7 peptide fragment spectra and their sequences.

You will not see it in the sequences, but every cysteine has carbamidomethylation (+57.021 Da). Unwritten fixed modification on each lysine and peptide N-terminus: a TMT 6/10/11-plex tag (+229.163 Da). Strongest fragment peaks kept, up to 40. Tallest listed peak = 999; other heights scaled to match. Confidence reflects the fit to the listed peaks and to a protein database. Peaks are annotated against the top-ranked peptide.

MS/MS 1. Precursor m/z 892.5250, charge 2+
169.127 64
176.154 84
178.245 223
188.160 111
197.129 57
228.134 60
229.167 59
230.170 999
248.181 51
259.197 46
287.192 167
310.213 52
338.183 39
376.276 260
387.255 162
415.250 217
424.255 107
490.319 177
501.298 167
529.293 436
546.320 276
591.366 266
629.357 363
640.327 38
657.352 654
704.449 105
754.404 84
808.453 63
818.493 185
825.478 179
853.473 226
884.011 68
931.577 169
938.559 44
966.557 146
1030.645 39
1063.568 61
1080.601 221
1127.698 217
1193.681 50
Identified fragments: {"PV internal": 197.129, "LN internal": 228.134, "intact tag": 230.170, "a1": 259.197, "b1": 287.192, "PVL internal": 310.213, "y1": 376.276, "a2": 387.255, "b2": 415.250, "PVLN internal": 424.255, "y2": 490.319, "a3": 501.298, "b3": 529.293, "y3": 591.366, "a4": 629.357, "b4-NH3": 640.327, "b4": 657.352, "y4": 704.449, "b5": 754.404, "y5": 818.493, "a6": 825.478, "b6": 853.473, "precursor-NH3++": 884.011, "y6": 931.577, "a7": 938.559, "b7": 966.557, "y7": 1030.645, "b8-NH3": 1063.568, "b8": 1080.601, "y8": 1127.698, "b9": 1193.681}
Top hit: GQNQPVLNITNK
Chance of being right: 0.99
Precursor mass error: -0.2 ppm | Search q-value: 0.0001 | Precursor neutral mass: 1783.035 Da

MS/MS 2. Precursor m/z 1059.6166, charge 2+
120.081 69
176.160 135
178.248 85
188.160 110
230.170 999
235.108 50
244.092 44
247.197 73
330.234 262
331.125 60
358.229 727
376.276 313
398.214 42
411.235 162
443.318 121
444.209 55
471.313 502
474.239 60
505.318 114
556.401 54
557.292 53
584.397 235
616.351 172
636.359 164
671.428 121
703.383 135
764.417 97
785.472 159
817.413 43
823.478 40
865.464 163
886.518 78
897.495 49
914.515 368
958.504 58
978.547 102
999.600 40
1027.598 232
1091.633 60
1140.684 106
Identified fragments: {"intact tag": 230.170, "NE internal": 244.092, "a1": 330.234, "SNE internal": 331.125, "b1": 358.229, "y1": 376.276, "a2": 443.318, "LSNE internal": 444.209, "b2": 471.313, "LTQM internal": 474.239, "y2": 505.318, "a3": 556.401, "b3": 584.397, "y3": 636.359, "b4": 671.428, "y4": 764.417, "b5": 785.472, "y5": 865.464, "a6": 886.518, "b6-NH3": 897.495, "b6": 914.515, "y6": 978.547, "a7": 999.600, "b7": 1027.598, "y7": 1091.633, "b8": 1140.684}
Top hit: QLLSNELLLTQMEK
Chance of being right: 0.99
Precursor mass error: +0.7 ppm | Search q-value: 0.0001 | Precursor neutral mass: 2117.219 Da

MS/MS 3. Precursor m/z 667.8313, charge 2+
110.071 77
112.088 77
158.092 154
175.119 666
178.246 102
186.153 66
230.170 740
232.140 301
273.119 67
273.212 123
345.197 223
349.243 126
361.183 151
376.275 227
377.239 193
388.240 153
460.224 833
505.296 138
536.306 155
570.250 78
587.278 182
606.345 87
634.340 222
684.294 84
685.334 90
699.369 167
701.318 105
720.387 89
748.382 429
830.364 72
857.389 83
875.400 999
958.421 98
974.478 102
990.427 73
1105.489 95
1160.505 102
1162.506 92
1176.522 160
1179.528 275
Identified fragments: {"immonium R-NH3": 112.088, "y1-NH3": 158.092, "y1": 175.119, "intact tag": 230.170, "y2": 232.140, "a1": 349.243, "y3": 361.183, "b1": 377.239, "b2": 505.296, "y5-NH3": 570.250, "y5": 587.278, "a3": 606.345, "b3": 634.340, "y6-NH3": 684.294, "y6": 701.318, "a4": 720.387, "b4": 748.382, "y7": 830.364, "y8": 958.421, "b6": 974.478}
Top hit: FQENPEEGR
Chance of being right: 0.99
Precursor mass error: +1.1 ppm | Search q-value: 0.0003 | Precursor neutral mass: 1333.648 Da

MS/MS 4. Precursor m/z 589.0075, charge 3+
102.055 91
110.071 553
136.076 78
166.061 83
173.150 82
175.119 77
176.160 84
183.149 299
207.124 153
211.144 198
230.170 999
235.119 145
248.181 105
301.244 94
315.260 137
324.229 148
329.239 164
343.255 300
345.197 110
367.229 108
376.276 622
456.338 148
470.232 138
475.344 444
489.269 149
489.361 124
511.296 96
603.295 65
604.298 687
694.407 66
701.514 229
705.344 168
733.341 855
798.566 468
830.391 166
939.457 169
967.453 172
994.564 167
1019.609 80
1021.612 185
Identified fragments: {"immonium E": 102.055, "immonium H": 110.071, "PL-CO internal": 183.149, "PH-CO internal": 207.124, "PL internal": 211.144, "intact tag": 230.170, "PH internal": 235.119, "a1": 301.244, "PLL internal": 324.229, "b1": 329.239, "y1": 376.276, "y2": 475.344, "b2": 489.269, "b3": 604.298, "y4": 701.514, "a4": 705.344, "b4": 733.341, "y5": 798.566, "b5": 830.391, "a6": 939.457, "b6": 967.453}
Top hit: VCDEPHPLLVK
Chance of being right: 0.99
Precursor mass error: -0.2 ppm | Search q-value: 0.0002 | Precursor neutral mass: 1764.001 Da

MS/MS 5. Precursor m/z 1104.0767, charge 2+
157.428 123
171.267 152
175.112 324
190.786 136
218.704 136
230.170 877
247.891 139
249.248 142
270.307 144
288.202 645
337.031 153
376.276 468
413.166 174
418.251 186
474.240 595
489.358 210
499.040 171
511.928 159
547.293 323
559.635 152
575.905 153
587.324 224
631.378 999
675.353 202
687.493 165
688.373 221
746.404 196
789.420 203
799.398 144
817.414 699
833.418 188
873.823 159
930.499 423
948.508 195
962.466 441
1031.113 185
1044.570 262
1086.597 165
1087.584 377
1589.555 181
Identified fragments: {"intact tag": 230.170, "y1": 376.276, "b2": 418.251, "y2": 489.358, "b3": 547.293, "b4": 675.353, "b6": 833.418, "b7": 962.466}
Top hit: TSEQTGEPAEDTSGVIK
Chance of being right: 0.90
Precursor mass error: +0.8 ppm | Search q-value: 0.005 | Precursor neutral mass: 2206.139 Da

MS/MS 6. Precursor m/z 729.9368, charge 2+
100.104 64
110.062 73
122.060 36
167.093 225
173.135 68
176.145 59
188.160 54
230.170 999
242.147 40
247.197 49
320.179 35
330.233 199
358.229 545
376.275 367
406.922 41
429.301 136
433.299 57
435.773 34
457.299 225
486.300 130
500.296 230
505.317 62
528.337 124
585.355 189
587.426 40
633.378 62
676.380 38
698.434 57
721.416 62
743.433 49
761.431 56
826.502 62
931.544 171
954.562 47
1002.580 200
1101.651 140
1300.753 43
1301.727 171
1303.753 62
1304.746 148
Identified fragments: {"intact tag": 230.170, "a1": 330.233, "b1": 358.229, "y1": 376.275, "a2": 429.301, "b2": 457.299, "y2": 505.317, "b3": 528.337, "b4": 585.355, "y3": 633.378, "b5": 698.434, "precursor-NH3++": 721.416, "y4-H2O": 743.433, "y4": 761.431, "b6": 826.502, "y6": 931.544, "b7": 954.562, "y7": 1002.580, "y8": 1101.651}
Top hit: QVAGLQQEK
Chance of being right: 0.99
Precursor mass error: -1.2 ppm | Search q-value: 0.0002 | Precursor neutral mass: 1457.859 Da

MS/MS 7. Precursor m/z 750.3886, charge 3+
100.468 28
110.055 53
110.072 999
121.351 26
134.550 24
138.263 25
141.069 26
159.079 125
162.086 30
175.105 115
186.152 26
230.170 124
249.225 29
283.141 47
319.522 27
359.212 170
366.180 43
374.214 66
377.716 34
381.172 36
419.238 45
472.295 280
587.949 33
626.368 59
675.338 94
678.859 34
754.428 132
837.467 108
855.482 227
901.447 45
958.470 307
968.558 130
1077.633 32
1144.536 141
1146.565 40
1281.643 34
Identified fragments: {"immonium H": 110.072, "intact tag": 230.170, "PGQ internal": 283.141, "b1": 359.212, "y4": 374.214, "b2": 472.295, "b4": 626.368, "y7": 675.338, "b5": 754.428, "b6-H2O": 837.467, "b6": 855.482, "b7": 968.558, "y11": 1144.536}
Top hit: ELPGQTLHWGPEATEAAGR
Chance of being right: 0.99
Precursor mass error: +0.0 ppm | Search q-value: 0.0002 | Precursor neutral mass: 2248.144 Da

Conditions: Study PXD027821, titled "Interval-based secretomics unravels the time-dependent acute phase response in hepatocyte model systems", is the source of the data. The analysed material came from Homo sapiens. Digested with trypsin. The instrument was Q Exactive.